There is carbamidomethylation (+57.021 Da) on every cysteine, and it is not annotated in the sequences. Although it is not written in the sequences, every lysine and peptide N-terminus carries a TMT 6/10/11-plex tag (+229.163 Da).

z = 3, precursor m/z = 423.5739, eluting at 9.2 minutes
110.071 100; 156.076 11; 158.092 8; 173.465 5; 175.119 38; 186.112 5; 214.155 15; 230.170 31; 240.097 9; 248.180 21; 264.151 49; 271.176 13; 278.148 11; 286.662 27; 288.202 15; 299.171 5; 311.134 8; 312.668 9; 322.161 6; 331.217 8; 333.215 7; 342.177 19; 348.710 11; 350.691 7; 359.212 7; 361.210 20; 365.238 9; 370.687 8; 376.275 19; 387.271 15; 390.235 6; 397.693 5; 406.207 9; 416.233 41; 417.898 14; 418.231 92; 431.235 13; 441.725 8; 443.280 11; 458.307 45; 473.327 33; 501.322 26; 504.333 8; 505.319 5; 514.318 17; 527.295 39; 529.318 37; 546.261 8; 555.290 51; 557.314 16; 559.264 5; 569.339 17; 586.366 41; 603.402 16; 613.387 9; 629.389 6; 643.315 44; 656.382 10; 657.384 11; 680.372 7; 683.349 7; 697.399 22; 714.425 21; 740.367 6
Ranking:
* MGHQQAVLR (99%)
Formula: C51[13C]4H94N17[15N]O14S; Precursor mass error: -1.8 ppm; Taxon: Chaetomium thermophilum; Stretches of unproven order: none
Peak assignments: {"110.071": "imm H", "418.231": "b2", "555.290": "b3", "458.307": "y4", "586.366": "y5", "527.295": "a3", "175.119": "y1", "230.170": "tag ion", "697.399": "y6-NH3", "714.425": "y6", "361.210": "b1", "342.177": "b4(2+)", "569.339": "y5-NH3", "387.271": "y3", "288.202": "y2", "417.898": "prec-NH3(3+)", "271.176": "y2-NH3", "278.148": "b3(2+)", "406.207": "b5(2+)", "158.092": "y1-NH3", "441.725": "b6(2+)", "683.349": "b4", "333.215": "a1", "390.235": "a2", "299.171": "int. QAV", "397.693": "b5-NH3(2+)"}

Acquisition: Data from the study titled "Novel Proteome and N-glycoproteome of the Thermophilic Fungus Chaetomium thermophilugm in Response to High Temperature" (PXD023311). The origin of the sample is Thermochaetoides thermophila. Sample conditions: strain: CGMCC 3.17990; material: mycelium; medium: CCM medium; time: 3 days growth; temperature: 30, 50 and 55 °C mixed in one TMT set; fraction: 1. The enzyme used for digestion was trypsin. Spectra were recorded on Q Exactive Plus using HCD fragmentation.